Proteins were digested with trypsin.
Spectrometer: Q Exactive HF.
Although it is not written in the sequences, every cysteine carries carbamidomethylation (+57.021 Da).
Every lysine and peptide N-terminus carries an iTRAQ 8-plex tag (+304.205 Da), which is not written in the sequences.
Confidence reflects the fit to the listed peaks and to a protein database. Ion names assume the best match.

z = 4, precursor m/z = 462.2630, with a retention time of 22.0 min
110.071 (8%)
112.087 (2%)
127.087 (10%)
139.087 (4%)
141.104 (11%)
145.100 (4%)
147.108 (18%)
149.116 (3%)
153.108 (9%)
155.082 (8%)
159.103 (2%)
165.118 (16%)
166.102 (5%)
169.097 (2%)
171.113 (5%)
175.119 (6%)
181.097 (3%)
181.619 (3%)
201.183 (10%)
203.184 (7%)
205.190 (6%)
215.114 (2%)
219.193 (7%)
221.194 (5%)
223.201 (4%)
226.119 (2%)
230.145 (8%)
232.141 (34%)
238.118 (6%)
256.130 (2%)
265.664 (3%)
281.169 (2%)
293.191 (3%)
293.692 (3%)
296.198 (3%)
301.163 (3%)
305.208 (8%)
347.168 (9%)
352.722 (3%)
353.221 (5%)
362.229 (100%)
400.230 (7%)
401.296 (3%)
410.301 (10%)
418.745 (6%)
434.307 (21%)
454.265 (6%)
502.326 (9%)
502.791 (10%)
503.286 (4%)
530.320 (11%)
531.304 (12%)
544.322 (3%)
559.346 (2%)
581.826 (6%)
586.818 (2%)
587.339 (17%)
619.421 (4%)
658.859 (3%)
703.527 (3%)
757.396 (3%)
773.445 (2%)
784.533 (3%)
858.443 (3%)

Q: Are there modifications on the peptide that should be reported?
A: No modifications to list.

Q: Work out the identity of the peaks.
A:
362.229	b1
232.141	y2
587.339	b4
531.304	y8(2+)
530.320	b3
502.791	y7(2+)
127.087	int GP-CO
347.168	y3
502.326	a3
155.082	int GP
238.118	int GPT-H2O
581.826	y9(2+)
175.119	y1
418.745	y5(2+)
454.265	y6(2+)
658.859	y11(2+)
226.119	int PAG
559.346	a4
112.087	imm. R-NH3
169.097	int PA
215.114	y2-NH3
773.445	int PAGKD
256.130	int GPT

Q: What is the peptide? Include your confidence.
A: GPAGPTGPAGKDGR, probability 0.99

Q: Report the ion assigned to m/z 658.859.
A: At m/z 658.859: y11(2+), corresponding to the last 11 residues (GPTGPAGKDGR), charge 2+.